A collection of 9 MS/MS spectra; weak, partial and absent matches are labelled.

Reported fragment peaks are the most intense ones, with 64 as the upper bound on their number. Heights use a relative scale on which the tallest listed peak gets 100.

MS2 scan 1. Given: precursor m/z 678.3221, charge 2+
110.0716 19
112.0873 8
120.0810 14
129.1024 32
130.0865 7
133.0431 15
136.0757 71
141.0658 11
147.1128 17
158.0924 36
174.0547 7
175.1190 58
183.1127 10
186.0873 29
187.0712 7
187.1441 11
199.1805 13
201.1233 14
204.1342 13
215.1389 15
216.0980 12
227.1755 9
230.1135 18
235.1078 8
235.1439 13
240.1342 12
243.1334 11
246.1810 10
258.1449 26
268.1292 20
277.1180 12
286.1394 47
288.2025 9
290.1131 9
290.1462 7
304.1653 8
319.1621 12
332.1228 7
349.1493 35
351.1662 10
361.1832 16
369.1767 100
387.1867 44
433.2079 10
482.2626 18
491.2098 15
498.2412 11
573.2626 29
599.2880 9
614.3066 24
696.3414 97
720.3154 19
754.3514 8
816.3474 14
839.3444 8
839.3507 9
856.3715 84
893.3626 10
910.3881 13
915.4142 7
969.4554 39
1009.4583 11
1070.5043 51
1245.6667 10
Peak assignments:
b4-H2O 369.1767
y6 696.3414
y7 856.3715
y1 175.1190
y9 1070.5043
b3 286.1394
b4 387.1867
y8 969.4554
y1-NH3 158.0924
a3 258.1449
b3-H2O 268.1292
imm H 110.0716
b5-H2O 482.2626
y3 361.1832
imm C(cam) 133.0431
int TL 215.1389
int TV 201.1233
int TL-CO 187.1441
y4 498.2412
int TV-H2O 183.1127
y5 599.2880
imm R-NH3 112.0873
y7-NH3 839.3444
b2 187.0712
y2 290.1462
Rank 1: (fo)-GTVTLC(cam)PTHADR (probable)
Chemical formula: C55H90N18O20S; Theoretical neutral mass: 1354.6299 Da; Precursor mass error: -0.2 ppm; Matched intensity: 57%

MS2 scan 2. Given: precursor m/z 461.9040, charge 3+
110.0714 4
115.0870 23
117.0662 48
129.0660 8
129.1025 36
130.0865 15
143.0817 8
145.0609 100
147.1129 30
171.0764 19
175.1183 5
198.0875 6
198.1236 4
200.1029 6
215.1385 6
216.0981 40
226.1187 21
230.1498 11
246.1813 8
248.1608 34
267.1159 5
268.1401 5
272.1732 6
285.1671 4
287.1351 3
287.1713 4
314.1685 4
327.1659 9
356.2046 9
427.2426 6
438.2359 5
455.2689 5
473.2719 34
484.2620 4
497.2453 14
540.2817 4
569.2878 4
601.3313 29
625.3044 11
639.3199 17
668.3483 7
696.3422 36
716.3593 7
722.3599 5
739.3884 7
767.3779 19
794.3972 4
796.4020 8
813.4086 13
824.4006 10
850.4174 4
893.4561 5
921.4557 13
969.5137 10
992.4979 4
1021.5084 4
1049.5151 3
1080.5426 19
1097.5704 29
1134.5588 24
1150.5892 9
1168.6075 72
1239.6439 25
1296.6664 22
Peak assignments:
b2 145.0609
y11 1168.6075
a2 117.0662
b3 216.0981
y1-H2O 129.1025
y4 473.2719
y2 248.1608
y1 147.1129
y10 1097.5704
y6 601.3313
y12 1239.6439
int AA-CO 115.0870
y13 1296.6664
int PQ 226.1187
y10-NH3 1080.5426
y1-NH3 130.0865
int QRPN(deam) 497.2453
y8 813.4086
y2-H2O 230.1498
y9 969.5137
int AQR 356.2046
int PQT 327.1659
y11-H2O 1150.5892
int AA 143.0817
int GA 129.0660
b7 668.3483
y7 716.3593
int AQ 200.1029
int AAQR 427.2426
b3-H2O 198.0875
y10-H2O(2+) 540.2817
int QR 285.1671
int PQ-CO 198.1236
b4 287.1351
Rank 1: SGAAQRPN(deam)GAPQTK (confident)
Chemical formula: C56H94N20O21; Theoretical neutral mass: 1382.6902 Da; Precursor mass error: -0.1 ppm; Matched intensity: 74%

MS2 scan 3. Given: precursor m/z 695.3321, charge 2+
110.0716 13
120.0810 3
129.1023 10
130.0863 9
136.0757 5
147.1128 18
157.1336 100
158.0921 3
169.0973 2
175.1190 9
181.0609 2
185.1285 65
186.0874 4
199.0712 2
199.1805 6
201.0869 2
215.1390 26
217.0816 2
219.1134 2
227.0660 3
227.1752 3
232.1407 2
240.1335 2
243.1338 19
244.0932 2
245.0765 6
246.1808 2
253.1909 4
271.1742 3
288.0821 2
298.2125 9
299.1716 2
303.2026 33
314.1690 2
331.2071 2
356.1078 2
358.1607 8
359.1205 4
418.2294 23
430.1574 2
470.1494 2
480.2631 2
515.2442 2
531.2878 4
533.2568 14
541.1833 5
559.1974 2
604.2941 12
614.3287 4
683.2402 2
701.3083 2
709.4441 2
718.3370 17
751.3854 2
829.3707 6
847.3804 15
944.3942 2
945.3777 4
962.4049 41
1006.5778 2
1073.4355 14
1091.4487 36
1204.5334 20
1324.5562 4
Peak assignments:
a2 157.1336
b2 185.1285
y9 962.4049
y10 1091.4487
y3 303.2026
int IE-CO 215.1390
y4 418.2294
y11 1204.5334
int IE 243.1338
y1 147.1128
y7 718.3370
y8 847.3804
y10-H2O 1073.4355
y5 533.2568
y6 604.2941
y1-H2O 129.1023
y1-NH3 130.0863
b3 298.2125
int IED 358.1607
int II-CO 199.1805
int ED 245.0765
y8-H2O 829.3707
int NA 186.0874
int DEN 359.1205
y9-NH3 945.3777
int ED-H2O 227.0660
int NA-CO 158.0921
int II 227.1752
y7-NH3 701.3083
y5-H2O 515.2442
int EN 244.0932
int DENA 430.1574
int DDG 288.0821
y2 246.1808
int ED-CO 217.0816
y9-H2O 944.3942
Rank 1: AIIEDENADDGVK with an M+1 precursor (confident)
Chemical formula: C57H93N15O25; Theoretical neutral mass: 1387.6467 Da; Matched intensity: 86%

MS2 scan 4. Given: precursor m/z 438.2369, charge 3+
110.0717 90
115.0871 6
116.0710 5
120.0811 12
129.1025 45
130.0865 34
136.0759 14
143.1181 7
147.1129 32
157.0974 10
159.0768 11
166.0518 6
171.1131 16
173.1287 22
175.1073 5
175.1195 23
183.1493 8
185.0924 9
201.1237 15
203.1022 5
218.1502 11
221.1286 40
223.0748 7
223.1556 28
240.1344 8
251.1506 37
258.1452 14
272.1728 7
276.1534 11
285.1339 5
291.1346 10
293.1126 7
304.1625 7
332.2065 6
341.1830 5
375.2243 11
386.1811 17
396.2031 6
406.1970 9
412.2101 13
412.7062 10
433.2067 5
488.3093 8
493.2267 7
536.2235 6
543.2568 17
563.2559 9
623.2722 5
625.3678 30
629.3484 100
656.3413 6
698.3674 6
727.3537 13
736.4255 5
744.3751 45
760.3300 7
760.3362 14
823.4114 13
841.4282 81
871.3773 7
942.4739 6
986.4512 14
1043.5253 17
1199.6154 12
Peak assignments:
y6 629.3484
y8 841.4282
y7 744.3751
y1 175.1195
y10 1043.5253
b2 171.1131
int GVT 258.1452
y8-H2O(2+) 412.2101
y8-H2O 823.4114
y7-NH3 727.3537
y12 1199.6154
y8-NH3(2+) 412.7062
int GVT-H2O 240.1344
y2 272.1728
a2 143.1181
y9 942.4739
Rank 1: LGVTTPN(deam)GGSRPR (confident)
Chemical formula: C54H93N19O19; Theoretical neutral mass: 1311.6895 Da; Precursor mass error: -0.5 ppm; Matched intensity: 36%

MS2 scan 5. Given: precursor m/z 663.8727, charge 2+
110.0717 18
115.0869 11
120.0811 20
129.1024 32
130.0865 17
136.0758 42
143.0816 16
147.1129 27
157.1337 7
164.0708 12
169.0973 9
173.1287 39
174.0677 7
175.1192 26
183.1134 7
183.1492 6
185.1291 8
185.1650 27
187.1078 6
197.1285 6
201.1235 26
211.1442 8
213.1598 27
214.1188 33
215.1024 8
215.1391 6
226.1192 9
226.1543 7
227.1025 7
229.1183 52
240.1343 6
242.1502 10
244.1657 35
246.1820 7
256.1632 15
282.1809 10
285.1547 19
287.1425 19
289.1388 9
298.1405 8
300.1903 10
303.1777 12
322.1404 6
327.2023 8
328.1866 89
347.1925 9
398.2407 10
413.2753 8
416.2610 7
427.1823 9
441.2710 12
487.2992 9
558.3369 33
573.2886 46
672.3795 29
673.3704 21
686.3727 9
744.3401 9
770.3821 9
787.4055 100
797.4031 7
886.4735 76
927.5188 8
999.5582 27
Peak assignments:
y8 787.4055
b3 328.1866
y9 886.4735
b2 229.1183
y6 558.3369
y7 672.3795
y10 999.5582
int VL-CO 185.1650
int VL 213.1598
a2 201.1235
y1 175.1192
int AA 143.0816
int AAI 256.1632
y3 303.1777
b4 441.2710
int AA-CO 115.0869
a3 300.1903
int AIG 242.1502
y8-NH3 770.3821
y5 487.2992
int AI 185.1291
int DV 215.1024
a4 413.2753
y4 416.2610
int AI-CO 157.1337
int DV-CO 187.1078
Rank 1: LDVLVN(deam)NAAIGAR (likely); alternatively LDVLVNN(deam)AAIGAR (unlikely)
Positional isomers that this scan does not fully resolve.

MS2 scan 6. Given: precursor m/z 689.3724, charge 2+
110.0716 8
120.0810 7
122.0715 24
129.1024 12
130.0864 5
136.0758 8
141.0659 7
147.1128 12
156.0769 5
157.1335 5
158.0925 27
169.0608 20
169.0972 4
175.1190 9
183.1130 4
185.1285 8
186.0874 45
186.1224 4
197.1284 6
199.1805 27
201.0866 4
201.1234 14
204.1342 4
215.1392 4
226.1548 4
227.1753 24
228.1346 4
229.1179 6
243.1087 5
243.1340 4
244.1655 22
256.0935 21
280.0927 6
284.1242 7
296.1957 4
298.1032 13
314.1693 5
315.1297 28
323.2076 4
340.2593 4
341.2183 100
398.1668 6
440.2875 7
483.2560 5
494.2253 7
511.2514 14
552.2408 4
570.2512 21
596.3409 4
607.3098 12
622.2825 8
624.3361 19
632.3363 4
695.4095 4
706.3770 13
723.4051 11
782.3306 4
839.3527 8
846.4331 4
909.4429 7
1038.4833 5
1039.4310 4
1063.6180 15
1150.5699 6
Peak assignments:
y3 341.2183
b2 186.0874
b3 315.1297
int LL-CO 199.1805
a2 158.0925
int LL 227.1753
y2 244.1655
b2-NH3 169.0608
int PADNLL 624.3361
y10 1063.6180
int PADNL 511.2514
b3-NH3 298.1032
y1-H2O 129.1024
y1 147.1128
y4 440.2875
int PAD 284.1242
int VP 197.1284
int PADN 398.1668
y1-NH3 130.0864
int NL 228.1346
y2-H2O 226.1548
y3-H2O 323.2076
int PA 169.0972
int AE 201.0866
Rank 1: NAEPADNLLVPPK (confident)
Chemical formula: C61H100N16O20; Theoretical neutral mass: 1376.7300 Da; Precursor mass error: +0.2 ppm; Matched intensity: 59%

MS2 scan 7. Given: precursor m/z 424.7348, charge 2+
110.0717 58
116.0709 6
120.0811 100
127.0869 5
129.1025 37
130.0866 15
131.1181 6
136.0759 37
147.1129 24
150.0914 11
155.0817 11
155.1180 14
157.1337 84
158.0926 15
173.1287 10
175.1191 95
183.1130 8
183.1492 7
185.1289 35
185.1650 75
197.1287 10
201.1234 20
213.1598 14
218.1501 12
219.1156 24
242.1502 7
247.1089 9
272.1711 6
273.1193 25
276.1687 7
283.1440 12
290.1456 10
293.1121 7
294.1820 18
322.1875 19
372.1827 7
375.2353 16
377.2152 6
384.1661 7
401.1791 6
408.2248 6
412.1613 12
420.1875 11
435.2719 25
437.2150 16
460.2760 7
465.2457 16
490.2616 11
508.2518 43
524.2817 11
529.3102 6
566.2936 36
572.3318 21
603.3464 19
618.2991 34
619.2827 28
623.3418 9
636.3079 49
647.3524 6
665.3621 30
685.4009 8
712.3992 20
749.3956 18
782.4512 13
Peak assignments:
imm F 120.0811
y1 175.1191
a2 185.1650
y5 636.3079
y4 508.2518
y5-H2O 618.2991
y5-NH3 619.2827
y2-NH3 273.1193
y6 749.3956
y3 437.2150
y1-NH3 158.0926
b2 213.1598
y3-NH3 420.1875
y2 290.1456
Rank 1: VLQAFDR (confident)
Chemical formula: C38H61N11O11; Theoretical neutral mass: 847.4552 Da; Precursor mass error: -0.2 ppm; Matched intensity: 40%

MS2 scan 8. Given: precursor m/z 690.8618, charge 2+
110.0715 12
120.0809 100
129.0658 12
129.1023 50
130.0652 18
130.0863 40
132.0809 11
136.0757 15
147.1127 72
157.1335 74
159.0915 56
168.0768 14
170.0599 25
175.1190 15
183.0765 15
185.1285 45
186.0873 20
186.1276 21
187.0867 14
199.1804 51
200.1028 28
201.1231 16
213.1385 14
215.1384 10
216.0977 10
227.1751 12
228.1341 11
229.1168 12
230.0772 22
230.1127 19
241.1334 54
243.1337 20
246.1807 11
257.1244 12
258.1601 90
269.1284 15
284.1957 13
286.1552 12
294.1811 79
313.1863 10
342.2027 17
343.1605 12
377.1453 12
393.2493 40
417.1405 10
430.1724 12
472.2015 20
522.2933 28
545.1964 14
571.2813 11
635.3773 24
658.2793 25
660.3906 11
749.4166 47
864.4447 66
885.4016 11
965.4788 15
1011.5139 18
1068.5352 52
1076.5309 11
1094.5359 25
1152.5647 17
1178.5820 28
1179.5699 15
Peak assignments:
imm F 120.0809
y2 294.1811
a2 157.1335
y1 147.1127
y7 864.4447
y9 1068.5352
y1-H2O 129.1023
y6 749.4166
b2 185.1285
y3 393.2493
y1-NH3 130.0863
y10-H2O 1178.5820
y4 522.2933
int AQ 200.1028
y5 635.3773
int N(deam)N 230.0772
int QG 186.0873
int N(deam)NLE 472.2015
int LE 243.1337
y8 1011.5139
int LEV 342.2027
int EV-CO 201.1231
y10-NH3 1179.5699
int FN(deam)N 377.1453
int AQG 257.1244
int EV 229.1168
int N(deam)NL 343.1605
int NL 228.1341
b3 313.1863
int LE-CO 215.1384
Rank 1: LAQGFN(deam)NLEVFK (probable)
Chemical formula: C64H97N15O19; Theoretical neutral mass: 1379.7085 Da; Precursor mass error: +0.4 ppm; Matched intensity: 59%

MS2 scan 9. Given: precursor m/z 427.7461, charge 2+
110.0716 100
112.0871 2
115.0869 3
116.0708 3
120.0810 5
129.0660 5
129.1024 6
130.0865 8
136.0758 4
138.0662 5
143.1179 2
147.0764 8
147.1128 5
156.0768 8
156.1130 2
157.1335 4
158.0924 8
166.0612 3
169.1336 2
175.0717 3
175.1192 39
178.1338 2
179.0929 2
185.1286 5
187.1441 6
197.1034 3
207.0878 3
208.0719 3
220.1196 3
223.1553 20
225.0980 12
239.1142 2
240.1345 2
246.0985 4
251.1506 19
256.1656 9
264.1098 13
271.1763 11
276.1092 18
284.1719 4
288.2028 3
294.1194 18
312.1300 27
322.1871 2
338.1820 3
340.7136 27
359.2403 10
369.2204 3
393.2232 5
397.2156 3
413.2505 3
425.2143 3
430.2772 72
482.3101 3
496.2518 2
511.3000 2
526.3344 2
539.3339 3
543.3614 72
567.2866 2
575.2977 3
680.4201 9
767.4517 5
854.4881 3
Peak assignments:
imm H 110.0716
y5 543.3614
y4 430.2772
y1 175.1192
y6(2+) 340.7136
b3 312.1300
int HL-CO 223.1553
int HL 251.1506
b3-H2O 294.1194
int SH 225.0980
y2-NH3 271.1763
y3 359.2403
int LAA 256.1656
y6 680.4201
y1-NH3 158.0924
a2 147.0764
y7 767.4517
int LA 185.1286
int HLAA 393.2232
int LA-CO 157.1335
y2 288.2028
b2 175.0717
y4-NH3 413.2505
b4 425.2143
precursor 854.4881
int SH-H2O 207.0878
int SH-CO 197.1034
int SHL 338.1820
y5-NH3 526.3344
b5 496.2518
imm R-NH3 112.0871
b6 567.2866
int HLA 322.1871
Rank 1: SSHLAAIR (confident)
Chemical formula: C36H63N13O11; Theoretical neutral mass: 853.4770 Da; Precursor mass error: +0.8 ppm; Matched intensity: 79%

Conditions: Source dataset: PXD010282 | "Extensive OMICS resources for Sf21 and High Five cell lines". Organisms in this study: Spodoptera frugiperda and Trichoplusia ni. The protease here was trypsin. These are deconvoluted peaks, so an ion of higher charge, the precursor included, can appear at its 1+ m/z.